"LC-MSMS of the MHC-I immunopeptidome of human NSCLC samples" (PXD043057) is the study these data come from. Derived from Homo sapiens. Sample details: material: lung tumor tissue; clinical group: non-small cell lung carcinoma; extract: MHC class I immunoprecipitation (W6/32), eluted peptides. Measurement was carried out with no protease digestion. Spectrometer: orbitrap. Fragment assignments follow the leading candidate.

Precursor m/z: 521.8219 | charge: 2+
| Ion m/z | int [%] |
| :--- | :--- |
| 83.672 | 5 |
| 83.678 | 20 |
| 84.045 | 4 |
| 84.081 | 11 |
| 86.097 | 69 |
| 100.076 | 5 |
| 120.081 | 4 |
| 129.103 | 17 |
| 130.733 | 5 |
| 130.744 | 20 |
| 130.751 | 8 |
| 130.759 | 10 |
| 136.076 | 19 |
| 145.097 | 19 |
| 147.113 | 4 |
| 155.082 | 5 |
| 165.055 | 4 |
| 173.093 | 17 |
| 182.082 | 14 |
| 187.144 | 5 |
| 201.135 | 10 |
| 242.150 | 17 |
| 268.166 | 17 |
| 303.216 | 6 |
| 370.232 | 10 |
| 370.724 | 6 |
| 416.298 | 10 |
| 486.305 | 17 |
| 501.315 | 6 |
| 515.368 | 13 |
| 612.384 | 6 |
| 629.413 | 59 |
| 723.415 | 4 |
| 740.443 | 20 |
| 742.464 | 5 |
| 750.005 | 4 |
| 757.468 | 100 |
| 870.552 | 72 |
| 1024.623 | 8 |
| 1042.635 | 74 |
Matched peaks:
y1+	147.113
y2+	303.216
y3+	416.298
y4+	515.368
y5+	629.413
y6+	757.468
y7+	870.552
y8++	486.305
b2+	173.093
b7+	740.443
y1-H2O+	129.103
y5-NH3+	612.384
y6-NH3++	370.724
b2-H2O+	155.082
b3-H2O+	268.166
b7-NH3+	723.415
a2+	145.097
p+	1042.635
LQ internal	242.150
imm Q-NH3	84.045
imm K-NH3	84.081
imm L/I	86.097
Match: ATLQNVLRK (99%)
Modifications: none; Chemical formula: C45H83N15O13; Calculated mass: 1041.6295 Da; Protein match: Importin subunit beta-1 (KPNB1, Q14974); Position in protein: 586-594